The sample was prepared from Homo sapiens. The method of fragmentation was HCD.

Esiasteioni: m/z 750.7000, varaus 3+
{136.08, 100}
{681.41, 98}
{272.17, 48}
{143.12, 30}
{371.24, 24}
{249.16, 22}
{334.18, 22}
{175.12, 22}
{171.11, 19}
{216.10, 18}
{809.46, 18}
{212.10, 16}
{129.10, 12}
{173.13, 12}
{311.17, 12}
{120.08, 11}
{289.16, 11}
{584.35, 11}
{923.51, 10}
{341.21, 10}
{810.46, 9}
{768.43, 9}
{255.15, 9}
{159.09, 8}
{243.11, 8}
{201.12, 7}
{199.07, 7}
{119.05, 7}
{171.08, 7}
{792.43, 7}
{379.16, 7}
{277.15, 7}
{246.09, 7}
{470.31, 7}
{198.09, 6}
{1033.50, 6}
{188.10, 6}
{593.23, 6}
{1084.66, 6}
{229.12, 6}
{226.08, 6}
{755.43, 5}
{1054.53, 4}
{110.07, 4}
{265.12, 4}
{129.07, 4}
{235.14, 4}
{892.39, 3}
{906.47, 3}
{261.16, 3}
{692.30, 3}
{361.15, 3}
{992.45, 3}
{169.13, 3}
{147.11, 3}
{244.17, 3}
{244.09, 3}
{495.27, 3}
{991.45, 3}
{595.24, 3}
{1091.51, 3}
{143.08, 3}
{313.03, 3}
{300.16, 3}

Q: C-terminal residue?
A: R (arginine).

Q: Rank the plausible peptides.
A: PHDQDVVEYIMNQPNVVPR
Conf.: good, 90%

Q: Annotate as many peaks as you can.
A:
  136.08 imm. Y
  681.41 y(6)
  272.17 y(2)
  371.24 y(3)
  249.16 int(YI-CO)
  175.12 y(1)
  216.10 int(DQ-CO)
  809.46 y(7)
  212.10 int(PN)
  311.17 int(PNV)
  584.35 y(5)
  923.51 y(8)
  341.21 y(6)(2+)
  255.15 y(2)-NH3
  243.11 int(NQ)
  201.12 int(VE-CO)
  792.43 y(7)-NH3
  277.15 int(YI)
  246.09 int(MN)
  470.31 y(4)
  593.23 b(5)
  229.12 int(VE)
  110.07 imm. H
  906.47 y(8)-NH3
  692.30 b(6)
  244.09 int(DQ)